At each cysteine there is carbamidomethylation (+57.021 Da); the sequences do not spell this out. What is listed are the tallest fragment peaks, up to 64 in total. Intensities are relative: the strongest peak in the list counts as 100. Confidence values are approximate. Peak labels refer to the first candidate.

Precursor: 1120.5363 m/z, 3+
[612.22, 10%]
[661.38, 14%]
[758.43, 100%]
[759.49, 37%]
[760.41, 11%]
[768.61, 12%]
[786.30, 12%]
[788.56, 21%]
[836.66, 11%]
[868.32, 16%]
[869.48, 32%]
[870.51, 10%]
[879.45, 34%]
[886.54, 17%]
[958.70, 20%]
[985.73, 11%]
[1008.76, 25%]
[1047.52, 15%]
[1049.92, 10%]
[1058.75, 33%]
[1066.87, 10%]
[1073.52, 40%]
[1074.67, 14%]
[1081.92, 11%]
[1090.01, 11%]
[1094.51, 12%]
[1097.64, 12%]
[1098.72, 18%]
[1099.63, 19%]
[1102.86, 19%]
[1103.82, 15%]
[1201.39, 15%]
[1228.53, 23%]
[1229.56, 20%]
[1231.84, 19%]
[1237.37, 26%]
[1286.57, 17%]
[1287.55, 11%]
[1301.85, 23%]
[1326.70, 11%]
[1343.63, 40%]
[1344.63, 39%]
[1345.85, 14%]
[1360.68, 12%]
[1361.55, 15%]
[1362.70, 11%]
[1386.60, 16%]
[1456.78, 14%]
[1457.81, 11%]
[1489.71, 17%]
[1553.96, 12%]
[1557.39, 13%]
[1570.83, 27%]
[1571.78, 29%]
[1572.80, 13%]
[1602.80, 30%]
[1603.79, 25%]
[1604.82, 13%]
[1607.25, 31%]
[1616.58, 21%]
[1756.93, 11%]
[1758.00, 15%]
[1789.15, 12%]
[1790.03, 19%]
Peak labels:
ion	m/z
y5	661.38
y6	758.43
y7	886.54
y9	1099.63
y11	1343.63
y12	1456.78
y13	1571.78
y15	1758.00
y15^2	879.45
y23^2	1286.57
y25^2	1386.60
y30^2	1616.58
b8	788.56
b11	1073.52
b14	1360.68
b15	1489.71
b16	1602.80
b21^2	1066.87
b25^2	1301.85
b30^2	1607.25
y7-NH3	869.48
y10 or b24-H2O^2	1228.53
y6 M+1	759.49
y7-NH3 M+1	870.51
b11 M+1	1074.67
y11 M+1	1344.63
y12 M+1	1457.81
y13 M+1	1572.80
b16 M+1	1603.79
Assignment: KGESADSLGLDGTEEISVN[Deamidated]IDENVQPHDYVK (60%) or KGESADSLGLDGTEEISVNIDEN[Deamidated]VQPHDYVK (20%)
Observed mass: 3358.587 Da

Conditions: This one is from Staphylococcus aureus subsp. aureus str. Newman. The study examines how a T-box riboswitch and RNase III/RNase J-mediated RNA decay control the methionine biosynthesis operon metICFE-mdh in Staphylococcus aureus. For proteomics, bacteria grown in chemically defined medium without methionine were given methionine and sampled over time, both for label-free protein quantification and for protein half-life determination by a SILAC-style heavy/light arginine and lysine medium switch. The sample: strain: Newman; material: cells; medium: chemically defined medium without methionine; treatment: methionine addition after methionine deprivation; dose: 10 mM methionine; time: 240 min after methionine addition; method: Orbitrap Elite, label-free. The peptides come from proteins digested with trypsin. How were the ions fragmented? By CID. Fragments were measured at unit resolution, so match them within 0.5 m/z.